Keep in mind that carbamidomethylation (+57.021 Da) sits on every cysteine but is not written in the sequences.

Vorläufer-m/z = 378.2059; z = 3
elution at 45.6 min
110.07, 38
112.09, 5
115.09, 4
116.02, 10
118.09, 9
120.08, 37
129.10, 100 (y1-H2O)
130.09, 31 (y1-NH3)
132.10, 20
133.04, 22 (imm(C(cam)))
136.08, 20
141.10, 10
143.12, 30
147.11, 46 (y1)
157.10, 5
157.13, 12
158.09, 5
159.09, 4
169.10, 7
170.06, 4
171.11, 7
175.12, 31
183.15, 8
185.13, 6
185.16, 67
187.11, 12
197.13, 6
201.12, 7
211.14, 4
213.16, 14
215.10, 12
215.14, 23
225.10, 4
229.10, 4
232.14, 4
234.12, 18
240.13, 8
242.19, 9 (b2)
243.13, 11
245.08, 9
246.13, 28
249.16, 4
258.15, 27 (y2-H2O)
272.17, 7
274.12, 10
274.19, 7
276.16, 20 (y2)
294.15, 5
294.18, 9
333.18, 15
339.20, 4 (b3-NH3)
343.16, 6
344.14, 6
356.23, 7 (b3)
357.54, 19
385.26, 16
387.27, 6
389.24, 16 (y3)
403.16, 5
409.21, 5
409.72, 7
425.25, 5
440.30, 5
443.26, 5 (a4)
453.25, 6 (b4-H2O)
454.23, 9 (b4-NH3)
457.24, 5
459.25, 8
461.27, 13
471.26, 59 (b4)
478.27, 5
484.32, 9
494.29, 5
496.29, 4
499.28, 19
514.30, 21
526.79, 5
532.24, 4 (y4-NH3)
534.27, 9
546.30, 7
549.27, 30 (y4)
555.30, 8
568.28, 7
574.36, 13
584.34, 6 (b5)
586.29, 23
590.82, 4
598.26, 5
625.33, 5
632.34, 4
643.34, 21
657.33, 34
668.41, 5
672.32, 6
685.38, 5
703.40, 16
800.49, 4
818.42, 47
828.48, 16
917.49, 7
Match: KLNDLCIEK
Confidence in the match: 0.99
Close rivals: none close
PTMs: only the fixed ones
Elemental formula: C48H85N13O16S
Calculated mass: 1131.5958 Da
Error: +0.1 ppm
Share of listed intensity explained: 29%
Bond coverage: 7 of 8
Residues the ladder does not order: K1-L2
Likely also present: VIVDELKGEK (3+), giving 213.16 (b2) | 333.18 (y3) | 461.27 (y4) | 574.36 (y5) | 703.40 (y6) | 818.42 (y7) | 917.49 (y8)

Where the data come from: Enzymatic digestion was performed using trypsin. These are HCD spectra acquired on Orbitrap Exploris 480.